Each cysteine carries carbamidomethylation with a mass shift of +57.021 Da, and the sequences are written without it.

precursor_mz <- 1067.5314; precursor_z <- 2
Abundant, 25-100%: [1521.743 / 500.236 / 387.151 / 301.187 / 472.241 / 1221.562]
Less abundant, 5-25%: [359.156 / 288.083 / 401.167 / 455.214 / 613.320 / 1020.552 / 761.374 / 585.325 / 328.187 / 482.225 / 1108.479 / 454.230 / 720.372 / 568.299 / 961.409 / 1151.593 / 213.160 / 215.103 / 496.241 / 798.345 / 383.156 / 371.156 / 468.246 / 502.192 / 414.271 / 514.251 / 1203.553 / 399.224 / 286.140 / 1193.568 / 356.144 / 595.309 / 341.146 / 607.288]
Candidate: GDDVLIPGTDMPAQYFLPGK
Probability correct: 0.90
Calculated mass: 2133.0452 Da
Precursor error: +1.4 ppm
Share of listed intensity explained: 73%
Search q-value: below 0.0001
Protein: DNA-directed RNA polymerase subunit beta' (rpoC, Q7N9A3)
Residues: 1085-1104
Taxon: Photorhabdus laumondii
Residues whose order the peaks leave open: G1-D3, P7-D10, P12-F16, P18-K20
Labelled peaks:
- y14, 1521.743
- b5, 500.236
- b4, 387.151
- y3, 301.187
- a5, 472.241
- a4, 359.156
- b3, 288.083
- b6, 613.320
- y9, 1020.552
- y14(2+), 761.374
- a6, 585.325
- int(DVL), 328.187
- b5-H2O, 482.225
- int(PAQYFL), 720.372
- y10, 1151.593
- int(VL), 213.160
- int(DV), 215.103
- int(PGTD), 371.156
- int(PGTDM), 502.192
- y4, 414.271
- b6-H2O, 595.309
- int(PAQYF), 607.288

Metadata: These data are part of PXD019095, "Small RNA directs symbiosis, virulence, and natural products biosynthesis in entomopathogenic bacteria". This one is from Photorhabdus laumondii. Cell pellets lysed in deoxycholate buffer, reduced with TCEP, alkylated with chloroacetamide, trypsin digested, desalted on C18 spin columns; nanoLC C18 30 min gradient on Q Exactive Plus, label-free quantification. Digestion of the proteins employed trypsin.